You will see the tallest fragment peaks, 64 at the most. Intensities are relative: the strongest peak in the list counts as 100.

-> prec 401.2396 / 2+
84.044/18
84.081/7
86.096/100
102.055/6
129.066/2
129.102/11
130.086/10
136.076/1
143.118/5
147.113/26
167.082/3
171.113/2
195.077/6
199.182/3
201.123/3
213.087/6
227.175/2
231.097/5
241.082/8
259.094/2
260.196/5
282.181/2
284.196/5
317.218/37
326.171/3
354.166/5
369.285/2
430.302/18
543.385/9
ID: EELLGLK
ID confidence: 0.95
Runners-up: EELLGIK (0.05)
Formula: C36H64N8O12 | Error: +0.3 ppm | Explained intensity: 91% | Bonds covered: 5 of 6 | Organism: Helicobacter pylori | Measured neutral mass: 800.465 Da | Stretches of unproven order: none
Marked peaks (best match): 86.096 Imm-L/I, 317.218 y3, 147.113 y1, 430.302 y4, 84.044 Imm-E-H2O, 129.102 y1-H2O, 130.086 y1-NH3, 543.385 y5, 241.082 b2-H2O, 84.081 Imm-K-NH3, 102.055 a1, 284.196 int LLG, 143.118 int LG-CO, 231.097 a2, 354.166 b3-H2O, 260.196 y2, 199.182 int LL-CO, 227.175 int LL, 171.113 int LG, 259.094 b2

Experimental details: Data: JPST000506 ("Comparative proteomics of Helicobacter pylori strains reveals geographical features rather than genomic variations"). Sample conditions: organism: Helicobacter pylori. enzyme=trypsin.